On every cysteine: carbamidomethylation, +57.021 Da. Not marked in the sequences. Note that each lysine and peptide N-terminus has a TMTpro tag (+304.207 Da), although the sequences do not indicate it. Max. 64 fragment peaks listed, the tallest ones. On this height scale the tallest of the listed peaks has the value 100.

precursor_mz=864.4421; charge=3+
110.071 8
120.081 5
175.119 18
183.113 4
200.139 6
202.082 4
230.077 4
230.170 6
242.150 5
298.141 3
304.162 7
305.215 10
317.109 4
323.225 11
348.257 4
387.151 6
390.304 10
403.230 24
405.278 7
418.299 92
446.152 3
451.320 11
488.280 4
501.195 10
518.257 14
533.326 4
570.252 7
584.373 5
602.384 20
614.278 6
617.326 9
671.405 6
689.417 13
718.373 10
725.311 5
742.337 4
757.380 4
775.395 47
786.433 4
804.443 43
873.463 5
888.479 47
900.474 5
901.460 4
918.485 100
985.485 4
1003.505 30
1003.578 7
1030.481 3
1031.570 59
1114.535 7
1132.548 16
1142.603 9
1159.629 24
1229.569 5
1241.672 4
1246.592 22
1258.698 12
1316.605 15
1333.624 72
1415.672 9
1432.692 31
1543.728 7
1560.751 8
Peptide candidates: {"LPSSDNLQVSNEDLGTVDVER": "high, 99%"}
Modifications: only the fixed ones; Formula: C102[13C]7H180N28[15N]2O42; Error: -0.1 ppm; Matched intensity: 90%; Backbone bonds with an ion: 19 of 20; Protein match: Muscarinic acetylcholine receptor M3 (Chrm3, P08483); Location: 382-402; Observed mass: 2590.304 Da
Explained peaks: 175.12 [y1]; 304.16 [y2]; 403.23 [y3]; 518.26 [y4]; 617.33 [y5]; 718.37 [y6]; 775.40 [y7]; 888.48 [y8]; 1003.51 [y9]; 1132.55 [y10]; 1246.59 [y11]; 1333.62 [y12]; 1432.69 [y13]; 1560.75 [y14]; 418.30 [b1]; 602.38 [b3]; 689.42 [b4]; 804.44 [b5]; 918.49 [b6]; 1031.57 [b7]; 1159.63 [b8]; 1258.70 [b9]; 757.38 [y7-H2O]; 1114.54 [y10-H2O]; 1229.57 [y11-NH3]; 1316.61 [y12-NH3]; 1415.67 [y13-NH3]; 1543.73 [y14-NH3]; 1030.48 [y19-NH3^2+]; 584.37 [b3-H2O]; 671.41 [b4-H2O]; 786.43 [b5-H2O]; 900.47 [b6-H2O]; 901.46 [b6-NH3]; 1142.60 [b8-NH3]; 1241.67 [b9-NH3]; 390.30 [a1]; 1003.58 [a7]; 202.08 [internal SN]; 230.08 [internal DN]; 242.15 [internal LQ]; 317.11 [internal SDN]; 387.15 [internal PSSD]; 446.15 [internal SNED]; 501.20 [internal PSSDN]; 614.28 [internal PSSDNL]; 305.22 [whole tag]

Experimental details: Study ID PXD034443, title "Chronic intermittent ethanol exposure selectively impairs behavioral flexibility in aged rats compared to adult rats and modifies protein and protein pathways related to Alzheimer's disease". The sample was taken from Rattus norvegicus. Experimental condition: material: hippocampus; time: aged (70 weeks old at start); tmt mix: ethanol gavage and water gavage rats; fraction: 14. Protein cleavage by trypsin. Spectrometer: Q Exactive HF.